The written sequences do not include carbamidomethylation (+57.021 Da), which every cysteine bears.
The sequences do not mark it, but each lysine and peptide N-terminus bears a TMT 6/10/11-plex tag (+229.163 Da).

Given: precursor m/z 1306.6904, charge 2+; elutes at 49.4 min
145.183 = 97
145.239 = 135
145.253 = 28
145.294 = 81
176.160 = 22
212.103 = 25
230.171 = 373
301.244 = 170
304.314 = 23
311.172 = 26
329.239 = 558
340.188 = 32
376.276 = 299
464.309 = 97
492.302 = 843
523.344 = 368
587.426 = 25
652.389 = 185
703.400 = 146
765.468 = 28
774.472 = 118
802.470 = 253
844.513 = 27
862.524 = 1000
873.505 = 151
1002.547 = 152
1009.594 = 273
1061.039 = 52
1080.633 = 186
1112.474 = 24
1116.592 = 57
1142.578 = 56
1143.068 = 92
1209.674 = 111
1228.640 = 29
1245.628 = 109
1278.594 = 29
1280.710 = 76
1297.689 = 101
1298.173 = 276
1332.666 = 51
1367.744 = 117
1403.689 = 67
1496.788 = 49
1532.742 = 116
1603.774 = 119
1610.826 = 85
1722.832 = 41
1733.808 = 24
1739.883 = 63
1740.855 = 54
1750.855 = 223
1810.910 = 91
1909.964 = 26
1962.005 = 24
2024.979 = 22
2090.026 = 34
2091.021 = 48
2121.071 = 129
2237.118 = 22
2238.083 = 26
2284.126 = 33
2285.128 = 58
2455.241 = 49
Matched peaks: 376.276 y1 | 523.344 y2 | 652.389 y3 | 765.468 y4 | 862.524 y5 | 1009.594 y6 | 1080.633 y7 | 1209.674 y8 | 1280.710 y9 | 1367.744 y10 | 1496.788 y11 | 1610.826 y12 | 1739.883 y13 | 1810.910 y14 | 1909.964 y15 | 2121.071 y17 | 1061.039 y17²⁺ | 2284.126 y18 | 1142.578 y18²⁺ | 329.239 b1 | 492.302 b2 | 703.400 b4 | 802.470 b5 | 873.505 b6 | 1002.547 b7 | 1116.592 b8 | 1245.628 b9 | 1332.666 b10 | 1403.689 b11 | 1532.742 b12 | 1603.774 b13 | 1750.855 b14 | 2090.026 b17 | 2237.118 b18 | 844.513 y5-H2O | 1722.832 y13-NH3 | 1733.808 b14-NH3 | 301.244 a1 | 464.309 a2 | 774.472 a5 | 1297.689 precursor-H2O²⁺ | 1298.173 precursor-NH3²⁺ | 212.103 internal PN | 311.172 internal PNV | 340.188 internal PLE | 230.171 cleaved tag | 2091.021 b17 M+1 | 2285.128 y18 M+1
Ranked matches:
1. VYPNVAENESAEAFPLEFK | 0.99
Elemental formula: C115[13C]8H184N24[15N]2O36
Theoretical neutral mass: 2611.3576 Da
Mass error: +3.3 ppm
Share of listed intensity explained: 91%
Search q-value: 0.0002

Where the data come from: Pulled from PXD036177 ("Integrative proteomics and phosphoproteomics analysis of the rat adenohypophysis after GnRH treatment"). organism=Rattus norvegicus. Experimental condition: material: adenohypophysis; multiplexed conditions: negative control and GnRH (gonadorelin) treated. Digestion: trypsin. The mass spectrometer used was Q Exactive HF, with HCD as the fragmentation method.